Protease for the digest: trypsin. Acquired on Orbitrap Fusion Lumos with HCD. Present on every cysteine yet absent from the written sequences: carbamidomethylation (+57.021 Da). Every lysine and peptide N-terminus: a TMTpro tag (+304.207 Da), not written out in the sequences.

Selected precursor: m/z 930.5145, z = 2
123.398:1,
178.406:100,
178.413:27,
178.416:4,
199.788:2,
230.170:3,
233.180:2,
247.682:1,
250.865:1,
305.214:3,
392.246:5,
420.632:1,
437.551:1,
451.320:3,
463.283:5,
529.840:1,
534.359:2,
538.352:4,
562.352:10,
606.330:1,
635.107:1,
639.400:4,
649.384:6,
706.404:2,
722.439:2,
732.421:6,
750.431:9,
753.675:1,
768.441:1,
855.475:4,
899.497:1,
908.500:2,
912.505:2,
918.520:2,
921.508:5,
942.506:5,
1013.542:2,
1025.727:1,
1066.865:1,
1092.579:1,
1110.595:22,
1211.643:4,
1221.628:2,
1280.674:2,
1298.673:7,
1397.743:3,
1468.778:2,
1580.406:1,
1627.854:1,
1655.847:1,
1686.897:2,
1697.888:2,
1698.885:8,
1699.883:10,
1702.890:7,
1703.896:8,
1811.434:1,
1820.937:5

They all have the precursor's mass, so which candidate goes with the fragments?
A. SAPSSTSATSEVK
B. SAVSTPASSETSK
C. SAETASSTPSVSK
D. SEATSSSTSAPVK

Choice B (SAVSTPASSETSK).

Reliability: 99%
Ion assignments:
| m/z | ion |
|---|---|
| 305.214 | tag ion |
| 392.246 | b1 |
| 451.320 | y1 |
| 463.283 | b2 |
| 534.359 | a3 |
| 538.352 | y2 |
| 562.352 | b3 |
| 606.330 | y9^2 |
| 639.400 | y3 |
| 649.384 | b4 |
| 722.439 | a5 |
| 732.421 | b5-H2O |
| 750.431 | b5 |
| 768.441 | y4 |
| 855.475 | y5 |
| 918.520 | b7 |
| 921.508 | precursor-H2O^2 |
| 942.506 | y6 |
| 1013.542 | y7 |
| 1092.579 | b9 |
| 1110.595 | y8 |
| 1211.643 | y9 |
| 1221.628 | b10 |
| 1280.674 | y10-H2O |
| 1298.673 | y10 |
| 1397.743 | y11 |
| 1468.778 | y12 |